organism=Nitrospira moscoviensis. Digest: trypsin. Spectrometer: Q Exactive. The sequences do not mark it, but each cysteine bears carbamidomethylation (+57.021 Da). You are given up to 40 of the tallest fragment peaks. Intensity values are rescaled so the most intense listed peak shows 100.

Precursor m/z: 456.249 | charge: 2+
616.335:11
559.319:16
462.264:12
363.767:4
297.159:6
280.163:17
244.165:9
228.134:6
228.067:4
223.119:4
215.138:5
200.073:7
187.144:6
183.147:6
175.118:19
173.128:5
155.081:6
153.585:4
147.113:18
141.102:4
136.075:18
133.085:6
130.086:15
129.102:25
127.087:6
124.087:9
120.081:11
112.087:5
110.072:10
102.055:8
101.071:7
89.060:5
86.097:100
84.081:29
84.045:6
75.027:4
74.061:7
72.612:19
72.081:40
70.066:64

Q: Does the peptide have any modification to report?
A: Yes, the peptide carries cyclisation to pyroglutamate on the N-terminus.

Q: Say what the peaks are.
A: 86.10 -> imm(L/I); 70.07 -> imm(P); 175.12 -> y1; 280.16 -> y5^2; 559.32 -> y5; 462.26 -> y4; 616.34 -> y6; 101.07 -> imm(Q); 155.08 -> a2; 84.05 -> a1; 112.09 -> imm(R-NH3)

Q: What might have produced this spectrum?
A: (pyro)-QALGPSSLR
Probability: 95%
Other possibilities: nothing close

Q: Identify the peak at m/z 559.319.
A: Peak at m/z 559.319, assigned y5: the last 5 residues (PSSLR), charge 1+.

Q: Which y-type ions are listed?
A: y1, y4, y5 and y6.